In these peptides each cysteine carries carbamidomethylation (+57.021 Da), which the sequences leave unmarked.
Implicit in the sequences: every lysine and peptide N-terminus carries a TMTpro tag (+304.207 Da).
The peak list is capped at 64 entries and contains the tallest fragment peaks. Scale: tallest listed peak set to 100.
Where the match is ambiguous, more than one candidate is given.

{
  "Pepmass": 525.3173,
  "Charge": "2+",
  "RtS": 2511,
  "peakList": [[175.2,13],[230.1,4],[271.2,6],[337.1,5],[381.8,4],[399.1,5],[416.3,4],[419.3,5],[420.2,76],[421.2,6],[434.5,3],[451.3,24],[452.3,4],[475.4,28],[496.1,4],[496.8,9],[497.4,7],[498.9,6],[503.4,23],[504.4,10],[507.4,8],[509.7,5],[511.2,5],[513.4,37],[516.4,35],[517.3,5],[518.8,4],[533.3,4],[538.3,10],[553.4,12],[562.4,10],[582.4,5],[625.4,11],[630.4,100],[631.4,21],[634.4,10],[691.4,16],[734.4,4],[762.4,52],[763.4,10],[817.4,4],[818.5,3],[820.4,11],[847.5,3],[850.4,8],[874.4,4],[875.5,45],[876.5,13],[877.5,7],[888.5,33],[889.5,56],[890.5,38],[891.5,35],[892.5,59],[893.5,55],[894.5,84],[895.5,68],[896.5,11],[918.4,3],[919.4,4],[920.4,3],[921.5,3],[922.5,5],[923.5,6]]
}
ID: DLTGALR
Estimated probability: 98%
Formula: C39[13C]7H81N11[15N]2O14; Theoretical neutral mass: 1048.6201 Da; Error: -0.1 ppm; Backbone bonds with an ion: 6 of 6; Taxon: Homo sapiens; Measured neutral mass: 1048.620 Da
Explained peaks: 175.2: y1; 271.2: y2-NH3; 399.1: y4-NH3; 416.3: y4; 420.2: b1; 421.2: b1 13C; 516.4: p-H2O++; 533.3: b2; 630.4: y6; 631.4: y6 13C; 634.4: b3; 691.4: b4; 734.4: a5; 762.4: b5; 763.4: b5 13C; 847.5: a6; 875.5: b6; 876.5: b6 13C

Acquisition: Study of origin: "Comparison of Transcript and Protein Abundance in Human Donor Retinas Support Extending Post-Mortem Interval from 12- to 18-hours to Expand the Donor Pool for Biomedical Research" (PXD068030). The biological material was derived from Homo sapiens. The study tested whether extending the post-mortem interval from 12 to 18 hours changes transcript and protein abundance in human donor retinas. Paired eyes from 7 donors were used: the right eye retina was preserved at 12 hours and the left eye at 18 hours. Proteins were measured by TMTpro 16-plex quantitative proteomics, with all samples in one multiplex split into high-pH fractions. Experimental condition: material: retina (macular punch inferior to fovea); mixed in multiplex: post-mortem interval 12 h and 18 h, 7 donors; fraction: high pH fraction 22% acetonitrile. The proteins had been digested by trypsin. Instrument: Orbitrap Eclipse (fragmentation by CID). The fragment scans are low resolution (about ±0.5 m/z).